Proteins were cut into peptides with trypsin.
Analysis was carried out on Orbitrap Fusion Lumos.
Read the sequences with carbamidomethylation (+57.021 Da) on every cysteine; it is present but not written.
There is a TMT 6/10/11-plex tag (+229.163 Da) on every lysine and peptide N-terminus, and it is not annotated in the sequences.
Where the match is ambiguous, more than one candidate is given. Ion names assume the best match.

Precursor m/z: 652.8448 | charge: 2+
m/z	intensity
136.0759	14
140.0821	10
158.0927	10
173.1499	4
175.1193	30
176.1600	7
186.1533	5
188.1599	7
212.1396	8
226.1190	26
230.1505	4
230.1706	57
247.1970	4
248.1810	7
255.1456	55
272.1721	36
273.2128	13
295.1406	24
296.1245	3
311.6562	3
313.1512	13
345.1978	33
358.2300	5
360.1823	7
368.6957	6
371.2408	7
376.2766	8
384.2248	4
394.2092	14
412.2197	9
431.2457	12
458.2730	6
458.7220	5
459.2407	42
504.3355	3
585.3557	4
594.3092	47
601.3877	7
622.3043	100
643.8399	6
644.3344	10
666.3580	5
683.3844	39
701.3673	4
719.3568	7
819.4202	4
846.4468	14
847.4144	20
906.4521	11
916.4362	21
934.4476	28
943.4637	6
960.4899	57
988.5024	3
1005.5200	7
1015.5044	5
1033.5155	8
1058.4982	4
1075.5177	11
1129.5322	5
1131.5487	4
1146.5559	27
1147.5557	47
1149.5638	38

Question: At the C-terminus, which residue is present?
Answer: R, arginine.

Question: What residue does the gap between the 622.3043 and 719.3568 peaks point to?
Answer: That is a gap of 97.0525, so it matches proline (P) (residue mass 97.0528).

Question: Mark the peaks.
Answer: 175.1193 -> y1, 272.1721 -> y2, 371.2408 -> y3, 458.2730 -> y4, 683.3844 -> y6, 846.4468 -> y7, 960.4899 -> y8, 345.1978 -> b1, 459.2407 -> b2, 622.3043 -> b3, 719.3568 -> b4, 847.4144 -> b5, 934.4476 -> b6, 1033.5155 -> b7, 158.0927 -> y1-NH3, 255.1456 -> y2-NH3, 666.3580 -> y6-NH3, 943.4637 -> y8-NH3, 916.4362 -> b6-H2O, 1015.5044 -> b7-H2O, 431.2457 -> a2, 594.3092 -> a3, 819.4202 -> a5, 906.4521 -> a6, 1005.5200 -> a7, 643.8399 -> parent-H2O++, 644.3344 -> parent-NH3++, 226.1190 -> int(PQ), 295.1406 -> int(PQS-H2O), 313.1512 -> int(PQS), 412.2197 -> int(PQSV), 136.0759 -> imm Y, 230.1706 -> cleaved tag

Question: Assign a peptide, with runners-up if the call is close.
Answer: DNYPQSVPR, 99%

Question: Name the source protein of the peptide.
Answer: Unconventional myosin-Ic (Myo1c, Q9WTI7), residues 886 to 894.

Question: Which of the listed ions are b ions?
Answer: b1, b2, b3, b4, b5, b6 and b7.